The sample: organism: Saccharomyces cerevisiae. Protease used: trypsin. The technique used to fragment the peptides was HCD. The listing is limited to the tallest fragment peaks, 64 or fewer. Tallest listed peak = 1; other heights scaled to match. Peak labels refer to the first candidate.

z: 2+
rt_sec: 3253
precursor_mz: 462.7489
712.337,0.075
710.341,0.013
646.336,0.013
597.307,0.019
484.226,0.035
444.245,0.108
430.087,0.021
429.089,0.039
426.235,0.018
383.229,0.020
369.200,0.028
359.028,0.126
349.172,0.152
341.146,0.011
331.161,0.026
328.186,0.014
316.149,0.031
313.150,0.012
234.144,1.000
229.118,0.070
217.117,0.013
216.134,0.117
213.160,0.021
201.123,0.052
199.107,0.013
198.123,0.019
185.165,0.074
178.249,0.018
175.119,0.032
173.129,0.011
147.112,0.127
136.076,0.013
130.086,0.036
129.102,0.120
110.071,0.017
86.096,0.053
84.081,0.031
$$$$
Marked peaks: {"175.119": "y1", "369.200": "y3", "484.226": "y4", "597.307": "y5", "712.337": "y6", "213.160": "b2", "328.186": "b3", "185.165": "a2", "86.096": "immonium L/I", "110.071": "immonium H"}
Sequence: LVDIN(deam)GHR, more likely than not, 80%